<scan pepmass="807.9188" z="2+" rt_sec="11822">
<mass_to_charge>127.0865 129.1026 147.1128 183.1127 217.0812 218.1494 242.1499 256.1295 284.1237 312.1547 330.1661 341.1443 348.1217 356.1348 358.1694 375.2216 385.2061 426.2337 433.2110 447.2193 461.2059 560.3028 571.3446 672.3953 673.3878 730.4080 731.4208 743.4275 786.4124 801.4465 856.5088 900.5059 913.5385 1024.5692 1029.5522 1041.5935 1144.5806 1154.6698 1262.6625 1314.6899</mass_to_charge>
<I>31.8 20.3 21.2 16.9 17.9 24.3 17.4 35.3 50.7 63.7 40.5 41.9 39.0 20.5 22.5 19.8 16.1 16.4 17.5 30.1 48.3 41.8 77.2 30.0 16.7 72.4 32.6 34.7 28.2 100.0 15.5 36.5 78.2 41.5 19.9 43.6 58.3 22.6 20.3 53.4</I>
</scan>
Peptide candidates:
- [Carbamyl]-KEGLDEVAGIINDAK: 98%
Modifications: carbamylation on the N-terminus
Chemical formula: C68H115N19O26
Calculated monoisotopic mass: 1613.8261 Da
Mass error: -1.9 ppm
Intensity explained: 44%
Protein match: Cytoskeleton-associated protein 5 (CKAP5, Q14008)
Precursor neutral mass: 1613.823 Da
Stretches of unproven order: K1-E2, N12-D13
Annotation: 129.1026 is y1-18, 147.1128 is y1, 218.1494 is y2, 242.1499 is int. AGI, 284.1237 is b2-17, 341.1443 is b3-17, 358.1694 is b3, 447.2193 is y4, 560.3028 is y5, 673.3878 is y6, 730.4080 is y7, 801.4465 is y8, 900.5059 is y9, 1029.5522 is y10, 1144.5806 is y11, 1314.6899 is y13
Probable second peptide in the scan: ISEMIQGLATPVDLK/2 at m/z 807.95, with 330.1661 is b3, 375.2216 is y3, 461.2059 is b4, 571.3446 is y5, 672.3953 is y6, 743.4275 is y7, 856.5088 is y8, 913.5385 is y9, 1041.5935 is y10, 1154.6698 is y11

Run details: Sample: Homo sapiens. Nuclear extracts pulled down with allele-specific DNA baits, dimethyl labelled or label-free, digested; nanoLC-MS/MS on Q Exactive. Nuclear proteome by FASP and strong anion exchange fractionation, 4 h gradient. Recorded for this sample: strain: LoVo. Proteins were subjected to digestion with trypsin. For these spectra the fragmentation method was HCD.